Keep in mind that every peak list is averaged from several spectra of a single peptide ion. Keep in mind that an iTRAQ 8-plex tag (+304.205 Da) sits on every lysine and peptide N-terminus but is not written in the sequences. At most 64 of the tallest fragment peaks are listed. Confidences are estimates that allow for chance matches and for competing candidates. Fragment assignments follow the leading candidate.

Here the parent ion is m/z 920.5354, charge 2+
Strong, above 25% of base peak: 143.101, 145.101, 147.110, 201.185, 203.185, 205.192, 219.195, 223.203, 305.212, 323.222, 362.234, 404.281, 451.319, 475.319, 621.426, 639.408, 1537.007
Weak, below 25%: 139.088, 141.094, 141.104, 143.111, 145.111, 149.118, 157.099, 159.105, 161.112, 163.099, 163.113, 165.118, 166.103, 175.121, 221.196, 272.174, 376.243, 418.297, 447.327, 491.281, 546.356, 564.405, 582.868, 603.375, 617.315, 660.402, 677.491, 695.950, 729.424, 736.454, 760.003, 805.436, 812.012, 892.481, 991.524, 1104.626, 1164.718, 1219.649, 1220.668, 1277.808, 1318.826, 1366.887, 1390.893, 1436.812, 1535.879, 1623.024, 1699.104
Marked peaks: 451.319 = y1, 564.405 = y2, 621.426 = y3, 736.454 = y4, 1436.812 = y11, 404.281 = b1, 475.319 = b2, 603.375 = b3, 805.436 = b5, 892.481 = b6, 991.524 = b7, 1104.626 = b8, 1219.649 = b9, 1220.668 = y9-17, 447.327 = a2, 305.212 = whole tag
Rank 1: VAQSDSVIN[+0.9840]GLK (99%)
Formula: C66[13C]14H138N20[15N]2O26; Monoisotopic mass: 1839.0563 Da; Intensity explained: 27%; Cleavages seen: 10 of 11; Species: Escherichia coli

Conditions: Species of origin: Escherichia coli. MS/MS fragmentation: HCD.